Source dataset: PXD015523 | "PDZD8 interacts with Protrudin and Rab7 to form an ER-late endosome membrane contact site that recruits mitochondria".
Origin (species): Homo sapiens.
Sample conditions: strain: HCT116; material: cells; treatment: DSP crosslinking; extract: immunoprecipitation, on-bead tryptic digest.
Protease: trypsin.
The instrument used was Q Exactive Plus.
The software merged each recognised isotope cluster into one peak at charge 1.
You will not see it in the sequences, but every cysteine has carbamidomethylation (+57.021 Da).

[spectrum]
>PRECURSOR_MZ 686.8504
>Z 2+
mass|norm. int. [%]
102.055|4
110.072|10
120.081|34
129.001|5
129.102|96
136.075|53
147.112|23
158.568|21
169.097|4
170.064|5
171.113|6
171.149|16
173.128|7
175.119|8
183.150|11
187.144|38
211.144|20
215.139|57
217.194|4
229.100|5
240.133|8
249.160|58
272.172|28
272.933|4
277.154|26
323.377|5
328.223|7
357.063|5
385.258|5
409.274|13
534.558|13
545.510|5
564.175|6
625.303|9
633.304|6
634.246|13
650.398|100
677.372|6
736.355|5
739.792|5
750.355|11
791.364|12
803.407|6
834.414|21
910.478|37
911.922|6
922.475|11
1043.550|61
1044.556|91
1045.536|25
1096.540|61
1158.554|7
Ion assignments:
102.055 → imm(E)
136.075 → imm(Y)
175.119 → y1
249.160 → a2
272.172 → y2
277.154 → b2
385.258 → y3
650.398 → y6
910.478 → y8
1096.540 → y10
Match: YLGEMEPPALPR
Confidence: confident
Molecular formula: C62H97N15O18S
Bonds covered: 6 of 11
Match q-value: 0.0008
Protein match: Telomere length regulation protein TEL2 homolog (TELO2, Q9Y4R8)
Residues whose order the peaks leave open: Y1-L2, G3-E4, M5-E6, P7-A9